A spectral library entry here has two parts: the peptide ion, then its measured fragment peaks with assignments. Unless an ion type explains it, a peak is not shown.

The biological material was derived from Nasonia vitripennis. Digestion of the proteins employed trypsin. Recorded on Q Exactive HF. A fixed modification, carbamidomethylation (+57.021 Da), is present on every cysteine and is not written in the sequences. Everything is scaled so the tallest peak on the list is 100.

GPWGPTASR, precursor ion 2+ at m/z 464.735
	70.066 / 27 [P immonium]
	127.086 / 68 [a2]
	155.081 / 70 [b2]
	159.091 / 47 [W immonium]
	175.118 / 8 [y1]
	256.144 / 6 [internal PW-28]
	266.147 / 7 [y5(2+)]
	284.138 / 7 [internal PW]
	313.165 / 7 [a3]
	323.147 / 4 [b3-18]
	333.187 / 3 [y3]
	341.159 / 14 [b3]
	370.185 / 7 [a4]
	379.185 / 6 [y7-17(2+)]
	387.695 / 3 [y7(2+)]
	398.182 / 17 [b4]
	434.233 / 3 [y4]
	436.223 / 11 [y8(2+)]
	513.275 / 2 [y5-18]
	531.287 / 66 [y5]
	571.284 / 4 [y6-17]
	588.308 / 100 [y6]
	774.388 / 29 [y7]
Confidence: almost certain, 99%

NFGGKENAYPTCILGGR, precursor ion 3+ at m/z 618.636
	136.075 / 88 [Y immonium]
	175.118 / 14 [y1]
	234.123 / 38 [a2]
	262.117 / 12 [b2]
	289.160 / 12 [y3]
	402.244 / 20 [y4]
	437.233 / 19 [y8(2+)]
	515.328 / 15 [y5]
	675.362 / 25 [y6]
	776.405 / 19 [y7]
	818.376 / 30 [b8]
	855.445 / 22 [y8-18]
	873.458 / 100 [y8]
	981.436 / 12 [b9]
Confidence: almost certain, 99%

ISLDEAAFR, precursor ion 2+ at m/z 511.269
	84.045 / 3 [E-18 immonium]
	86.097 / 100 [L/I immonium]
	120.081 / 14 [F immonium]
	173.128 / 44 [a2]
	175.119 / 7 [y1]
	183.112 / 4 [b2-18]
	201.123 / 28 [b2]
	219.111 / 3 [internal AF]
	229.117 / 4 [internal LD]
	296.196 / 3 [b3-18]
	393.222 / 3 [y3]
	464.262 / 9 [y4]
	593.303 / 16 [y5]
	708.329 / 26 [y6]
	821.413 / 22 [y7]
	890.430 / 3 [y8-18]
	908.446 / 24 [y8]
Confidence: almost certain, 99%